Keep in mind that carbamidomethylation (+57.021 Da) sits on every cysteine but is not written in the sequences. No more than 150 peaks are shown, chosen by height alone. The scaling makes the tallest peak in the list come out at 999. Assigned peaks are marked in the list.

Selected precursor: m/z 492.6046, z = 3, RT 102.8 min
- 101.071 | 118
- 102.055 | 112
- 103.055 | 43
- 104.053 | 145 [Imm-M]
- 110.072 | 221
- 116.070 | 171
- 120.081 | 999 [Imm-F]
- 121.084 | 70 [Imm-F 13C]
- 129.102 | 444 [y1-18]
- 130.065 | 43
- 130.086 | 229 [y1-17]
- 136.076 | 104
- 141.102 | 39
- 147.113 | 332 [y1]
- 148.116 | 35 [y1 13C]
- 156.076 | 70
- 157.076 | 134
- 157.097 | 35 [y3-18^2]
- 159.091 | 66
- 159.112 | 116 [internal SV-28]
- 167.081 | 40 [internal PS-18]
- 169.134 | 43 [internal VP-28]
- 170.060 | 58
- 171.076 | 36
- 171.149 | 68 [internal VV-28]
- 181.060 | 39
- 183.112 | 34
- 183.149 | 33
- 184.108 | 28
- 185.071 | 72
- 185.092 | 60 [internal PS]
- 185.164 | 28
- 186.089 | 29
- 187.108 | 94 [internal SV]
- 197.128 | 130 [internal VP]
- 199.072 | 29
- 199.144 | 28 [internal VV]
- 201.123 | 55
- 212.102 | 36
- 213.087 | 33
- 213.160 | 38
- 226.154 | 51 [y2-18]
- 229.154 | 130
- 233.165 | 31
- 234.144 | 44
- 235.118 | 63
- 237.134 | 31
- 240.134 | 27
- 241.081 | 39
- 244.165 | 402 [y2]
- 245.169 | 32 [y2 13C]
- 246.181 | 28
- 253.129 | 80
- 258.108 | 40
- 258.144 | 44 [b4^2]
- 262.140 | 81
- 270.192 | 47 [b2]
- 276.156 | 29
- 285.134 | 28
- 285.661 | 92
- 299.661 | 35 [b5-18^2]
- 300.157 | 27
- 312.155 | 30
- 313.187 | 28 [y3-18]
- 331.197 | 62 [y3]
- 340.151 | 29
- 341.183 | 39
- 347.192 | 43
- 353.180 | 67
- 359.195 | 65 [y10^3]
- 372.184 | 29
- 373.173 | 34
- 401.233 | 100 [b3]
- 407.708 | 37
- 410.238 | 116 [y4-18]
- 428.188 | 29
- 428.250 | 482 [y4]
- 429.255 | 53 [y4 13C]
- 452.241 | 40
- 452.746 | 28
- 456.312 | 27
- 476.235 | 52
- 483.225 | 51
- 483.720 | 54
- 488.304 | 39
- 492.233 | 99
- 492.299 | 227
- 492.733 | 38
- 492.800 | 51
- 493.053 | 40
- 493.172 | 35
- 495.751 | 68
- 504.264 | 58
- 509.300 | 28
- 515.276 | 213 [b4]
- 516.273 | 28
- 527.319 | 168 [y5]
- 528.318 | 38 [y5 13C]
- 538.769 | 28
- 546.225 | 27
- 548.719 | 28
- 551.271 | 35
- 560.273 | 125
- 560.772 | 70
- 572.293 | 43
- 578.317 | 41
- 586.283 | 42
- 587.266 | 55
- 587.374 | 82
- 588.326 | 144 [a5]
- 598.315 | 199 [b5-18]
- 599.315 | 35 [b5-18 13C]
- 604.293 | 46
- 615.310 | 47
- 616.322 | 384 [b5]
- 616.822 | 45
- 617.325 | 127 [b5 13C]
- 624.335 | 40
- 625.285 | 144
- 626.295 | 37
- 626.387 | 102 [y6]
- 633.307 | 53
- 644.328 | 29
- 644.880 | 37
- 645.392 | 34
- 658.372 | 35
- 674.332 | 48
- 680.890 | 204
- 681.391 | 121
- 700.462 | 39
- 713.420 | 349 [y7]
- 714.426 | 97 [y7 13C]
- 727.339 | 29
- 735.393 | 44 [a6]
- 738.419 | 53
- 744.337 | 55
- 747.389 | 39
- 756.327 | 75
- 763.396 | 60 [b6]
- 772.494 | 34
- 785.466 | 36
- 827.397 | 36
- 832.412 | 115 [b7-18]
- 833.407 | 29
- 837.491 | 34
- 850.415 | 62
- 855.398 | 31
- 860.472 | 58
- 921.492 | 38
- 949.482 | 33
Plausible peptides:
1. RIMNTFSVVPSPK	0.99
Molecular formula: C66H110N18O18S; Matched intensity: 52%; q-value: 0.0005; Termini: one end was not made by the enzyme; Order taken from the database: R1-I2

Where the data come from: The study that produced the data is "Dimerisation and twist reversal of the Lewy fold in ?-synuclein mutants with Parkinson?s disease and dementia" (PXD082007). Sample from Homo sapiens. Digestion of the proteins employed trypsin. Fragmentation technique: HCD.